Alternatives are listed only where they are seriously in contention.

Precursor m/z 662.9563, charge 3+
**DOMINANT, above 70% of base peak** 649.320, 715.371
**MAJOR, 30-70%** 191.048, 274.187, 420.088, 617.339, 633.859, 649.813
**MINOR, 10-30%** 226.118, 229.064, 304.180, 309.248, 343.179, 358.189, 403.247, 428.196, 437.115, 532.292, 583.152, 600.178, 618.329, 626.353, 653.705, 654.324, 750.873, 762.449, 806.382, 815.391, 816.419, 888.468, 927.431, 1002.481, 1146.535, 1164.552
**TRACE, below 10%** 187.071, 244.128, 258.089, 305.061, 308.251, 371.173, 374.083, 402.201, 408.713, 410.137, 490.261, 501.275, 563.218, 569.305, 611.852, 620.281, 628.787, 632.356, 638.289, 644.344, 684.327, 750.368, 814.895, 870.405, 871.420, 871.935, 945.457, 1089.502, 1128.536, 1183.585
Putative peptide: (carb)-M(ox)MDYLQGSGETPQTDVR - moderate; else (carb)-MM(ox)DYLQGSGETPQTDVR - very low
Localization is not certain.
Source protein: Neutral alpha-glucosidase AB (GANAB, Q14697); Residues: 338-354; Protein's organism: Homo sapiens; Neutral mass: 1985.847 Da
Interpreted peaks, assuming the first: 191.048 b1, 258.089 b2-CH4SO, 274.187 y2, 358.189 y6++, 408.713 y7++, 410.137 internal MDY, 437.115 b3, 490.261 y4, 600.178 b4, 715.371 y6, 816.419 y7, 945.457 y8, 1002.481 y9, 1146.535 y11

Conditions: Organism: Homo sapiens. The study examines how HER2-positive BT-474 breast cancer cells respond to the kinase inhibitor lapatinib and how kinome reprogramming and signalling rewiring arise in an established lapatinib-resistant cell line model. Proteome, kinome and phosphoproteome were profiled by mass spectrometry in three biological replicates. Conditions of this sample: strain: BT-474; material: cultured breast cancer cells; extract: full proteome, hydrophilic strong anion exchange fractionation; fraction: 16. Proteolysis was carried out with trypsin. Fragmented by HCD.